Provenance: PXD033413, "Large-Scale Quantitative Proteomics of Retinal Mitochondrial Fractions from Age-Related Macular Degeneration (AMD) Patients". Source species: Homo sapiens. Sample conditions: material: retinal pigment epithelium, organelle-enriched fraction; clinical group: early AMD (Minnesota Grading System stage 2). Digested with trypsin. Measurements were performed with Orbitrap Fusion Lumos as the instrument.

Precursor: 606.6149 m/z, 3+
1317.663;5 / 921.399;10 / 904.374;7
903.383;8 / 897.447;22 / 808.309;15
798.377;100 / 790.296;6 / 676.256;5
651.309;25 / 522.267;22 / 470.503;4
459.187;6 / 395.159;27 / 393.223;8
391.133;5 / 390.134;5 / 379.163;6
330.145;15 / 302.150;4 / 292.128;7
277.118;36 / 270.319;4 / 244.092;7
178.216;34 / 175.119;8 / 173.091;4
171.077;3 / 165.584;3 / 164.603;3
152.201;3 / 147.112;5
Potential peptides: {"ESYQDANLVFEEFAR": "99%"}
Modified residues: none
Formula: C81H116N20O28
Calculated mass: 1816.8268 Da
Explained intensity: 69%
Protein's organism: Homo sapiens
Residues whose order the peaks leave open: E1-N7, F13-A14
Marked peaks:
1317.663;5 (unassigned) / 921.399;10 (b8) / 904.374;7 (b8-NH3)
903.383;8 (b8-H2O) / 897.447;22 (y7) / 808.309;15 (b7)
798.377;100 (y6) / 790.296;6 (b7-H2O) / 676.256;5 (b6-H2O)
651.309;25 (y5) / 522.267;22 (y4) / 470.503;4 (unassigned)
459.187;6 (unassigned) / 395.159;27 (unassigned) / 393.223;8 (y3)
391.133;5 (unassigned) / 390.134;5 (unassigned) / 379.163;6 (SYQ internal)
330.145;15 (unassigned) / 302.150;4 (unassigned) / 292.128;7 (YQ internal)
277.118;36 (FE internal) / 270.319;4 (unassigned) / 244.092;7 (QD internal)
178.216;34 (unassigned) / 175.119;8 (y1) / 173.091;4 (unassigned)
171.077;3 (unassigned) / 165.584;3 (unassigned) / 164.603;3 (unassigned)
152.201;3 (unassigned) / 147.112;5 (unassigned)